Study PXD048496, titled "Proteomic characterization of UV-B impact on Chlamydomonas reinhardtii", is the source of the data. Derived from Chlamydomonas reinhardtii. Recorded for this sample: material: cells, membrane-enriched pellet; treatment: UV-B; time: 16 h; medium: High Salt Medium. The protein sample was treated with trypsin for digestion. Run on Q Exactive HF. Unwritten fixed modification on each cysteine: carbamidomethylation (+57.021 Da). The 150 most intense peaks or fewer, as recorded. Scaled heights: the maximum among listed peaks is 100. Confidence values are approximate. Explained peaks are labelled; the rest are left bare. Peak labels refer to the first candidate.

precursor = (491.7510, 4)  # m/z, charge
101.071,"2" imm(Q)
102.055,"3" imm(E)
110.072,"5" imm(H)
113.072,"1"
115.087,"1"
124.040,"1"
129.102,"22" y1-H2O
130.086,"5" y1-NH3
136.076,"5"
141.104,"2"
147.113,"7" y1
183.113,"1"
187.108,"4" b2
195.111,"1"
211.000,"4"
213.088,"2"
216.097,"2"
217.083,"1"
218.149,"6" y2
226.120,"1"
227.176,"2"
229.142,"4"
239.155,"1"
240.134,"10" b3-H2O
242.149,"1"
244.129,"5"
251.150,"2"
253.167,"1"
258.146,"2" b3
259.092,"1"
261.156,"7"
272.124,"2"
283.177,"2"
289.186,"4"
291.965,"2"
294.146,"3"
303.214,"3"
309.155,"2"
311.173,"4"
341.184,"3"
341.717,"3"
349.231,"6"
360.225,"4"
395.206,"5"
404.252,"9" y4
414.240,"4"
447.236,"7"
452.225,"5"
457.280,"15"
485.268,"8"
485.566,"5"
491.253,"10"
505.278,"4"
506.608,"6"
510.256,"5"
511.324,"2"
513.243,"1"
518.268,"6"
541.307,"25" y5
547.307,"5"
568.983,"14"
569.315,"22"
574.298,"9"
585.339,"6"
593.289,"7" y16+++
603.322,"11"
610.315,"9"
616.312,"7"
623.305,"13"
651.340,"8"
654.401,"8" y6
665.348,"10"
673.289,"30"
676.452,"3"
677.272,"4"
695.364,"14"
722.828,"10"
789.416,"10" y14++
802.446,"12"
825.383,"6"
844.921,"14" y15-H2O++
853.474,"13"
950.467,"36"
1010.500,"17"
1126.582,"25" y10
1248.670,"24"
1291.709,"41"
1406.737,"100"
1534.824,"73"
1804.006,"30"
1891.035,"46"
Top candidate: VSAESNHLSQEQLHSVAK (secure)
Chemical formula: C82H134N26O30
Calculated monoisotopic mass: 1962.9759 Da
Precursor mass error: -0.5 ppm
Explained intensity: 18%
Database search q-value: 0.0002
Taxon: Chlamydomonas reinhardtii